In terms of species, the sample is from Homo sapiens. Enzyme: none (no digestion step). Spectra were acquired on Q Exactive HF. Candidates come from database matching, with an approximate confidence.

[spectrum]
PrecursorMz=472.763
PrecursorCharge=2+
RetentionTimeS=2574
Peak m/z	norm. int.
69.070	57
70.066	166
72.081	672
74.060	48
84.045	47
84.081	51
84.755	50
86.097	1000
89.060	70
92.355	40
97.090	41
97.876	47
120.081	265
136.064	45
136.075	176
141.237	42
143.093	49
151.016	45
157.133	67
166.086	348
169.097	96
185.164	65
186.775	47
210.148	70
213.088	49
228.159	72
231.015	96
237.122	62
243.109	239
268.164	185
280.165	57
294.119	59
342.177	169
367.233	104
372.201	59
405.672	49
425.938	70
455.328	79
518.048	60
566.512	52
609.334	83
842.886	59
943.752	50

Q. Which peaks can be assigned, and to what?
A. 166.086 (y1 +F), 237.122 (y2 +A), 243.109 (b2 +NQ), 342.177 (b3 +V), 609.334 (b6 +PAV), 268.164 (int(VPA)), 367.233 (int(VPAV)), 70.066 (imm. P), 72.081 (imm. V), 84.045 (imm. Q-NH3), 120.081 (imm. F)

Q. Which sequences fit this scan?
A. NQVPAVVAF
Match confidence: 98%
Other candidates: nothing close

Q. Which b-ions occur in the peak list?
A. b2, b3 and b6.

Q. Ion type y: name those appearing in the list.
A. y1 and y2.

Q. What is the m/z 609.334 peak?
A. The ion b6 accounts for m/z 609.334: the first 6 residues (NQVPAV), charge 1+.

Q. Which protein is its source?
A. Nidogen-1 (NID1, P14543), residues 213 to 221.